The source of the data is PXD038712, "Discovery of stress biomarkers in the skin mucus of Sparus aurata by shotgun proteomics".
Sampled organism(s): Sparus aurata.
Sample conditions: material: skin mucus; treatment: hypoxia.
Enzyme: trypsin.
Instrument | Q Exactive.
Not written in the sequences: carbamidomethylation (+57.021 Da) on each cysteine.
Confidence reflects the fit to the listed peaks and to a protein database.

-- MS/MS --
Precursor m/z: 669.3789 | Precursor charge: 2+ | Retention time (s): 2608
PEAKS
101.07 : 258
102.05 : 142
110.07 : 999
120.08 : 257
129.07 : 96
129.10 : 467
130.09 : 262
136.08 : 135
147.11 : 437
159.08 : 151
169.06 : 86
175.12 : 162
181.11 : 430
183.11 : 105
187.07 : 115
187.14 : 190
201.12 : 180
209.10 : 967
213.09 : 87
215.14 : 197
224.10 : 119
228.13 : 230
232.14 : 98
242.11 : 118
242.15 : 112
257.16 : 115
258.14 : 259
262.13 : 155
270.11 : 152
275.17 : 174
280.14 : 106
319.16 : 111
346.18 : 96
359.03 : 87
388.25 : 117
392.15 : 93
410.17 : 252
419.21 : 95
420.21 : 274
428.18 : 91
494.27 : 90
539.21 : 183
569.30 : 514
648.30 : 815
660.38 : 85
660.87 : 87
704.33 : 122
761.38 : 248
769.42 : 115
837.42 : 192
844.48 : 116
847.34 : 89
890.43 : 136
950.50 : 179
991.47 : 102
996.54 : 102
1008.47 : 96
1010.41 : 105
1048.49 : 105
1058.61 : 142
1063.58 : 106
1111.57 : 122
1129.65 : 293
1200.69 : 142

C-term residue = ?
K (lysine).

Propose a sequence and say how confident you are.
HAATLSQQLLQK, 99%

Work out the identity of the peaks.
110.07 [imm. H]; 209.10 [b2+]; 129.10 [y1-H2O+]; 147.11 [y1+]; 181.11 [a2+]; 1129.65 [y10+]; 130.09 [y1-NH3+]; 258.14 [y2-NH3+]; 101.07 [imm. Q]; 215.14 [internal TL]; 837.42 [b8+]; 187.14 [internal TL-CO]; 201.12 [internal LS]; 950.50 [b9+]; 275.17 [y2+]; 262.13 [b3-H2O+]; 1200.69 [y11+]; 1058.61 [y9+]; 388.25 [y3+]; 844.48 [y7+]; 257.16 [y2-H2O+]; 242.15 [internal QL]; 280.14 [b3+]; 1063.58 [b10+]; 183.11 [internal LS-H2O]; 346.18 [b7-H2O++]; 419.21 [b8++]; 494.27 [b5+]; 660.87 [p-NH3++]; 660.38 [p-H2O++]
Looks chimeric with: EGTGTELPMTGDK, charge 2, m/z 668.31; its peaks: 187.07 [b2+]; 319.16 [y3+]; 420.21 [y4+]; 648.30 [y6+]; 761.38 [y7+]; 890.43 [y8+]; 991.47 [y9+]; 1048.49 [y10+]